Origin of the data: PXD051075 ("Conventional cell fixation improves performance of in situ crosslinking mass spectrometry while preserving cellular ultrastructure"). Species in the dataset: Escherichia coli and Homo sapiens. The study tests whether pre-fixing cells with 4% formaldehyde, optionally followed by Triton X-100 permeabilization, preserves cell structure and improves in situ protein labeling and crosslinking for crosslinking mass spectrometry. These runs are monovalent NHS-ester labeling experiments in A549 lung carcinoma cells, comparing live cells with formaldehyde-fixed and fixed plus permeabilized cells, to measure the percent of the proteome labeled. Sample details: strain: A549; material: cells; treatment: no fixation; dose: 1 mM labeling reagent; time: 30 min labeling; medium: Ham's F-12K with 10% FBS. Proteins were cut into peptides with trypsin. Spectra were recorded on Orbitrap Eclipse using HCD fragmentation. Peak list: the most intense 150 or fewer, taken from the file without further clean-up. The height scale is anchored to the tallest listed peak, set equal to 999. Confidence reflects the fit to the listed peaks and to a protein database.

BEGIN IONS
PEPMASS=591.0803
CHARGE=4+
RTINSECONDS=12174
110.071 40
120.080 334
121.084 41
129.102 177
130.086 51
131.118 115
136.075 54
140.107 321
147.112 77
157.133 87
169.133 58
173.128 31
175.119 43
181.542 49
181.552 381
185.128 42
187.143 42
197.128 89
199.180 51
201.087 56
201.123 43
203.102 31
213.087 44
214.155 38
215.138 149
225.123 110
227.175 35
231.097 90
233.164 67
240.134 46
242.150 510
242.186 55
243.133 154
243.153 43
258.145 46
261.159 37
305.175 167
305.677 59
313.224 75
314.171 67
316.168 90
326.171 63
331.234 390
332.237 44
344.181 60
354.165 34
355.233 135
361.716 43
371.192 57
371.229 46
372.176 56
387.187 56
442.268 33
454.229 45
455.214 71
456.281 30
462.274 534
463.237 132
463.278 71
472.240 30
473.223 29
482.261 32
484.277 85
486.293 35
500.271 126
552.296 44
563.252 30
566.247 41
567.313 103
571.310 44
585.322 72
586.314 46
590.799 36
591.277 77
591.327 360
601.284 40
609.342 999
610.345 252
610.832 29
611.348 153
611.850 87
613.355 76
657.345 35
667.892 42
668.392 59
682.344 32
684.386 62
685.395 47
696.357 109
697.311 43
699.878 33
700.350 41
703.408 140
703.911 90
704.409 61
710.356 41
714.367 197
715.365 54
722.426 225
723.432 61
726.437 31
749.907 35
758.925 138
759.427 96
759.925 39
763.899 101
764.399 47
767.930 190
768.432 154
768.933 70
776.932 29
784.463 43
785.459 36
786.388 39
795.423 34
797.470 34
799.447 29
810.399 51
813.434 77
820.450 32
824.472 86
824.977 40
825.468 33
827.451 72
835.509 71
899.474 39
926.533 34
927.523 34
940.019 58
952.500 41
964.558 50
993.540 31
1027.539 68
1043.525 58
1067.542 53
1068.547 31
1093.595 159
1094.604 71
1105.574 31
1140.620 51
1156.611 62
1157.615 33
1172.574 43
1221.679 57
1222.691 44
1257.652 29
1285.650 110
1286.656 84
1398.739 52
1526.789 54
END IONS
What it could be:
1) LQLETEIEALKEELLFMK(prop)K	probable
Chemical formula: C108H181N23O33S
Monoisotopic mass: 2360.2913 Da
Explained intensity: 70%
Cleavages seen: 17 of 18
Taxon: Homo sapiens
Neutral mass: 2360.292 Da
Residues the ladder does not order: L1-Q2
Marked peaks:
- y1, 147.112
- y2, 331.234
- y3, 462.274
- y4, 609.342
- y4++, 305.175
- y5, 722.426
- y5++, 361.716
- y6, 835.509
- y7, 964.558
- y8, 1093.595
- y9, 1221.679
- y10++, 667.892
- y11++, 703.408
- y12++, 767.930
- y13++, 824.472
- b2, 242.150
- b3, 355.233
- b4, 484.277
- b5, 585.322
- b6, 714.367
- b7, 827.451
- b9, 1027.539
- b10, 1140.620
- b13, 1526.789
- b13++, 763.899
- b14++, 820.450
- y1-H2O, 129.102
- y1-NH3, 130.086
- y2-H2O, 313.224
- y12-H2O++, 758.925
- b2-NH3, 225.123
- b5-H2O, 567.313
- b6-H2O, 696.357
- a2, 214.155
- a4, 456.281
- int(AL-CO), 157.133
- int(AL), 185.128
- int(LL-CO), 199.180
- int(EA), 201.087
- int(ET-CO), 203.102
- int(ET-H2O), 213.087
- int(LE-CO), 215.138
- int(LL), 227.175
- int(ET), 231.097
- int(LF-CO), 233.164
- int(KE-H2O), 240.134
- int(LK), 242.186
- int(LE), 243.133
- int(KE), 258.145
- int(LF), 261.159
- int(IEA), 314.171
- int(MK(prop)), 316.168
- int(LET-H2O), 326.171
- int(LET), 344.181
- int(EIE-H2O), 354.165
- int(QLE), 371.192
- int(LKE), 371.229
- int(EIE), 372.176
- int(KEE), 387.187
- int(EALK), 442.268
- int(FMK(prop)), 463.237
- int(QLET), 472.240
- int(LETE), 473.223
- int(LKEE), 500.271
- imm. F, 120.080
- imm. F 13C, 121.084
- b2 13C, 243.153
- y4++ 13C, 305.677
- y2 13C, 332.237
- y3 13C, 463.278
- y4 13C, 610.345
- y4 13C2, 611.348
- y10++ 13C, 668.392
- y11++ 13C, 703.911
- y11++ 13C2, 704.409
- b6 13C, 715.365
- y5 13C, 723.432
- y12-H2O++ 13C, 759.427
- y12-H2O++ 13C2, 759.925
- b13++ 13C, 764.399
- y12++ 13C, 768.432
- y12++ 13C2, 768.933
- y13++ 13C, 824.977
- y8 13C, 1094.604
- y9 13C, 1222.691